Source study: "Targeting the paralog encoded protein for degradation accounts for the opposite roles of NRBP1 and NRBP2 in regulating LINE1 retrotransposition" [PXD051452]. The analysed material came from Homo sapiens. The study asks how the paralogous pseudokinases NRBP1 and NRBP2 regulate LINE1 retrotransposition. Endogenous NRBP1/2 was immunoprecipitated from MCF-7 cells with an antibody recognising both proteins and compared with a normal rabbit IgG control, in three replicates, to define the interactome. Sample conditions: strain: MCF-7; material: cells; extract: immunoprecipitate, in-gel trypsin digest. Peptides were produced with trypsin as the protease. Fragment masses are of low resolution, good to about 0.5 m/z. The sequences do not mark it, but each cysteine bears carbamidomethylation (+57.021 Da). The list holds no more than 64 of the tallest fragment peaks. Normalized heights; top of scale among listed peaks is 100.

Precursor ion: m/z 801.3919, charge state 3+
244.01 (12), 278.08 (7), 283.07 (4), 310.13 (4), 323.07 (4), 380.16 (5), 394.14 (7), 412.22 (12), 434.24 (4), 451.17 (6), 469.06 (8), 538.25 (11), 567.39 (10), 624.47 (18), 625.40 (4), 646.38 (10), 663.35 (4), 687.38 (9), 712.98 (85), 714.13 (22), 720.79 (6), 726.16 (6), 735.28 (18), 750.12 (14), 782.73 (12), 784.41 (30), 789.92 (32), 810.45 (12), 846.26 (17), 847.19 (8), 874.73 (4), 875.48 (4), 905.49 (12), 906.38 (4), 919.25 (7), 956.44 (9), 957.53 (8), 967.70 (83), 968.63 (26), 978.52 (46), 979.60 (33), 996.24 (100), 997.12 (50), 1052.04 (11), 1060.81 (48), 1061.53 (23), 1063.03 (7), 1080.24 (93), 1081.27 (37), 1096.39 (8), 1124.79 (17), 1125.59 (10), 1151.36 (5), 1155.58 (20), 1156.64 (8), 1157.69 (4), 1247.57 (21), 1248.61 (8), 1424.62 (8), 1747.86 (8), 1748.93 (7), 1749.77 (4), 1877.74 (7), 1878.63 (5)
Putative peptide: GPGAEGPPLELHPGDPAPGPAEDPK
Certainty: 99%
Mods: none | Chemical formula: C106H160N28O36 | Calculated mass: 2401.1550 Da | Cleavages seen: 13 of 24 | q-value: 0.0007 | Protein: Protein capicua homolog (CIC, Q96RK0) | Residues: 70-94 | Species: Homo sapiens | Measured neutral mass: 2401.154 Da
Peak labels: 283.07 = b(4); 394.14 = b(5)-H2O; 412.22 = b(5); 451.17 = b(6)-H2O; 538.25 = a(7); 624.47 = y(13)++; 646.38 = b(14)-H2O++; 663.35 = b(8); 712.98 = b(15)++; 782.73 = y(24)+++; 810.45 = y(8); 905.49 = b(10); 906.38 = b(10) 13C; 919.25 = y(18)++; 967.70 = y(19)++; 978.52 = y(10); 979.60 = y(10) 13C; 996.24 = y(20)++; 1060.81 = y(21)++; 1080.24 = b(23)++; 1096.39 = y(22)++; 1124.79 = y(23)++; 1155.58 = b(12); 1156.64 = b(12) 13C; 1247.57 = y(13); 1248.61 = y(13) 13C; 1424.62 = b(15)